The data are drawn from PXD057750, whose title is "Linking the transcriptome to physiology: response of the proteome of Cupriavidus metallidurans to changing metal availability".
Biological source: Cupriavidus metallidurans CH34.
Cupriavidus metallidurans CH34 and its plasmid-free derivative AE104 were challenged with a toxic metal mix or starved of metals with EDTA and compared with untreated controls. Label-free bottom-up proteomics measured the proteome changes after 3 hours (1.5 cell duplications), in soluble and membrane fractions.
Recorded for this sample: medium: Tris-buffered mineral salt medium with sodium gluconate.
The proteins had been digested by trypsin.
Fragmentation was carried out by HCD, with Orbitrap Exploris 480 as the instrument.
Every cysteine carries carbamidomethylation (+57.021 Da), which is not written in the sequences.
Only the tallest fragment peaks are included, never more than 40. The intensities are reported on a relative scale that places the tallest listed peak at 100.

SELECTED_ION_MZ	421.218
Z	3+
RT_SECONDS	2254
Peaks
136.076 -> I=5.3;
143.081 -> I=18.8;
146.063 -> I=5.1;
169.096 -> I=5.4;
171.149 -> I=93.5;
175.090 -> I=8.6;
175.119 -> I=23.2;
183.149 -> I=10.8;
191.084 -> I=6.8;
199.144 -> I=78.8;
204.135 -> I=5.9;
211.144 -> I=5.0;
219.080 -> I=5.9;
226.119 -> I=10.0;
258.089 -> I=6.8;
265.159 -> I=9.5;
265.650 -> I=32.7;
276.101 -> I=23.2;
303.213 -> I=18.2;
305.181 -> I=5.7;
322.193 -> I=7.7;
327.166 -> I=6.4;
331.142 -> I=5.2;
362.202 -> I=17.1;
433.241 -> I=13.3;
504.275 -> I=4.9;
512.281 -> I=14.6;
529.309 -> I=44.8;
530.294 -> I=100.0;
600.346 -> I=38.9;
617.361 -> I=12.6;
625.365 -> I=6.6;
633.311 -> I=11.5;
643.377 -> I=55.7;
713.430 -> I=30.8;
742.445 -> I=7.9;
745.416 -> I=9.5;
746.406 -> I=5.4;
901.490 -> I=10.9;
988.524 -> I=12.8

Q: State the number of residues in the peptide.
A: 12 residues long.

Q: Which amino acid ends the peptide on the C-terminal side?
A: Residue: arginine (R).

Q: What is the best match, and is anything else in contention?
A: AAMSGMLAPEKR (near certain, 99%)

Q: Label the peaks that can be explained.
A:
y1 175.119
y2 303.213
y4 529.309
y4^2+ 265.159
y5 600.346
y6 713.430
y8 901.490
y9 988.524
b2 143.081
y4-NH3 512.281
internal MSG-H2O 258.089
internal MSG 276.101

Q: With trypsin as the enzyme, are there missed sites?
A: Number missed: 1, directly after K11.